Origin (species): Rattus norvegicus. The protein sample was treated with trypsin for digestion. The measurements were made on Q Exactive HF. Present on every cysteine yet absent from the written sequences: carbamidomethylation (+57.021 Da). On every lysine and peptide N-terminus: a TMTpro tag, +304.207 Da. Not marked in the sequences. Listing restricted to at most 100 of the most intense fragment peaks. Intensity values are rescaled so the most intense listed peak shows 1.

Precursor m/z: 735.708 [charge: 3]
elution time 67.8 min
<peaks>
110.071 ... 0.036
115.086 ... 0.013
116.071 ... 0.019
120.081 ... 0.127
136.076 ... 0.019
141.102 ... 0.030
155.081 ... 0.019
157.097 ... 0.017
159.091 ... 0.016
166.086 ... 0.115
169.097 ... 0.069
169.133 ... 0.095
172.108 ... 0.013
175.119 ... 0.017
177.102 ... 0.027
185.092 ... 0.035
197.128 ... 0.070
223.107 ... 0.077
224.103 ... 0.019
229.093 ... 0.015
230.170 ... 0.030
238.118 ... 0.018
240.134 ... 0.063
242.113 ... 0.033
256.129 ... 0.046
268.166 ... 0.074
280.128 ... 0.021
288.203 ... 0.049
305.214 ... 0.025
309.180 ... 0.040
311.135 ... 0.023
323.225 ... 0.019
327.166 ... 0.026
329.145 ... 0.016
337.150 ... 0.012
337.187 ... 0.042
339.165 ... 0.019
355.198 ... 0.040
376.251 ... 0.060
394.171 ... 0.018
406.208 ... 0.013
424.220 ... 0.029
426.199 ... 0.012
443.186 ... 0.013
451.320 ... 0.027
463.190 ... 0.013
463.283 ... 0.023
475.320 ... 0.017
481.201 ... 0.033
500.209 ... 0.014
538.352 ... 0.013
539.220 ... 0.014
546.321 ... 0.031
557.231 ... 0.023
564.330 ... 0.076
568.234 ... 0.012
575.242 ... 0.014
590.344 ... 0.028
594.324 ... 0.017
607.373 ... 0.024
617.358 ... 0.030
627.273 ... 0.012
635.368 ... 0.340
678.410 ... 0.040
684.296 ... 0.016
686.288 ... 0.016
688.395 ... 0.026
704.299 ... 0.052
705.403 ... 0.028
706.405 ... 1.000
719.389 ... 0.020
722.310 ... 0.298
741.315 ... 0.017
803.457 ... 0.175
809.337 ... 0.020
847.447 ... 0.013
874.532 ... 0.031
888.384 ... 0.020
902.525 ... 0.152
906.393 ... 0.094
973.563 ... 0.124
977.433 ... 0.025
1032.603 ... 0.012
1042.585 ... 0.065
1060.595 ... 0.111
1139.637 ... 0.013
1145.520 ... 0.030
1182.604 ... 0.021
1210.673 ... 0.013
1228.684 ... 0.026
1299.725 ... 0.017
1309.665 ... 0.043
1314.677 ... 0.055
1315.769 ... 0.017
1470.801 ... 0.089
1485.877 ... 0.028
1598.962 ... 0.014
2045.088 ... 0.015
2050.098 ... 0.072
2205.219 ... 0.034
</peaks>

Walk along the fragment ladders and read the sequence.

With m/z 735.708 and charge 3+, the precursor has a neutral mass of 2204.102 Da.

Starting from water plus a proton (19.018), the y series reads from the C-terminus:
y1 166.086: +147.068 = F
y2 223.107: +57.021 = G
y3 280.128: +57.021 = G
y4 337.150: +57.022 = G
y5 394.171: +57.021 = G
y6 481.201: +87.030 = S
y7 568.234: +87.033 = S
y9 722.310: +154.076 = possibly G + P (order not shown)
y10 809.337: +87.027 = S
y11 906.393: +97.056 = P
y12 977.433: +71.040 = A
y14 1145.520: +168.087 = possibly A + P (order not shown)
What is left from the last y ion to MH+: 1059.59 = an unresolved gap

b ladder (N-terminus first), start = proton (1.007):
b1 376.251: +375.244 = A with the terminal +304.21
b2 463.283: +87.032 = S
b3 564.330: +101.047 = T
b4 635.368: +71.038 = A
b5 706.405: +71.037 = A
b6 803.457: +97.052 = P
b7 902.525: +99.068 = V
b8 973.563: +71.038 = A
b9 1060.595: +87.032 = S
b11 1228.684: +168.089 = possibly A + P (order not shown)
b12 1299.725: +71.041 = A

So far the sequence reads ASTAAPVAS[168.089 Da]APS[154.076 Da]SSGGGGF, with masses in place of the unread parts.

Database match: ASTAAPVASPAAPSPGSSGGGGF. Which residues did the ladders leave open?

Gap 168.089 -> PA (168.090)
Gap 154.076 -> PG (154.074)
Total: 2204.103 Da calculated, 2204.102 Da from the precursor.

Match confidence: 99%
Fragment annotation: 120.081 -> immonium F | 141.102 -> int AP-28 | 155.081 -> int PG | 157.097 -> int SP-28 | 166.086 -> y1 | 169.097 -> int AP | 169.133 -> int PV-28 | 185.092 -> int SP | 197.128 -> int PV | 223.107 -> y2 | 224.103 -> int SPG-18 | 229.093 -> int GGGG | 238.118 -> int ASP-18 | 240.134 -> int AAP | 242.113 -> int SPG | 256.129 -> int ASP | 268.166 -> int APV | 280.128 -> y3 | 305.214 -> whole tag | 327.166 -> int ASPA | 329.145 -> int SPGS | 337.150 -> y4 | 337.187 -> int PAAP | 339.165 -> int PSPG | 355.198 -> int PVAS | 376.251 -> b1 | 394.171 -> y5 | 424.220 -> int PAAPS | 426.199 -> int PSPGS | 443.186 -> int PGSSGG | 463.190 -> y6-18 | 463.283 -> b2 | 481.201 -> y6 | 546.321 -> b3-18 | 564.330 -> b3 | 568.234 -> y7 | 607.373 -> a4 | 617.358 -> b4-18 | 635.368 -> b4 | 678.410 -> a5 | 688.395 -> b5-18 | 704.299 -> y9-18 | 706.405 -> b5 | 722.310 -> y9 | 803.457 -> b6 | 809.337 -> y10 | 874.532 -> a7 | 888.384 -> y11-18 | 902.525 -> b7 | 906.393 -> y11 | 973.563 -> b8 | 977.433 -> y12 | 1032.603 -> a9 | 1042.585 -> b9-18 | 1060.595 -> b9 | 1139.637 -> b10-18 | 1145.520 -> y14 | 1210.673 -> b11-18 | 1228.684 -> b11 | 1299.725 -> b12